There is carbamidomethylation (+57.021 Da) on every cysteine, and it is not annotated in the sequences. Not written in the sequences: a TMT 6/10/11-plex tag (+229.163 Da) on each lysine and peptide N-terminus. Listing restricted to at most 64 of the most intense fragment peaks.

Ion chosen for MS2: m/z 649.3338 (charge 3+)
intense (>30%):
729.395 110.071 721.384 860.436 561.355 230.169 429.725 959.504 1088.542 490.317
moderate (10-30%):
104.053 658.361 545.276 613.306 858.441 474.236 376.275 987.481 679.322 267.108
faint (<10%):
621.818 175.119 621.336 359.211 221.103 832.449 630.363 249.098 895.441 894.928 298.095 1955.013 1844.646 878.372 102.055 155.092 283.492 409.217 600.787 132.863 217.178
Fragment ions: 376.28 is y(1) +K; 490.32 is y(2) +N; 561.36 is y(3) +A; 721.38 is y(4) +C; 858.44 is y(5) +H; 429.73 is y(5)(2+); 987.48 is y(6) +E; 359.21 is b(1) +E; 474.24 is b(2) +D; 545.28 is b(3) +A; 658.36 is b(4) +L; 729.40 is b(5) +A; 860.44 is b(6) +M; 959.50 is b(7) +V; 1088.54 is b(8) +E; 613.31 is b(9)(2+) +H; 600.79 is y(8)-NH3(2+); 630.36 is a(4); 249.10 is int EH-H2O; 267.11 is int EH; 298.10 is int HC; 102.06 is immonium E; 104.05 is immonium M; 110.07 is immonium H; 230.17 is tag ion
Hits:
1. EDALAMVEHCANK (prob. 99%)
Calculated mass: 1944.9803 Da
Error: -0.4 ppm
Explained intensity: 88%
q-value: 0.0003
Neutral mass: 1944.980 Da
Order not fixed by the main ion series: none

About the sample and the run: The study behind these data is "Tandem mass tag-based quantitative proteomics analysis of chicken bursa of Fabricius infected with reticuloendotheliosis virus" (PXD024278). The sample was taken from Gallus gallus. Sample details: strain: specific-pathogen-free chicken; material: bursa of Fabricius; fraction: 8. The digest was prepared with trypsin. Fragmentation by HCD; spectra measured on Q Exactive Plus.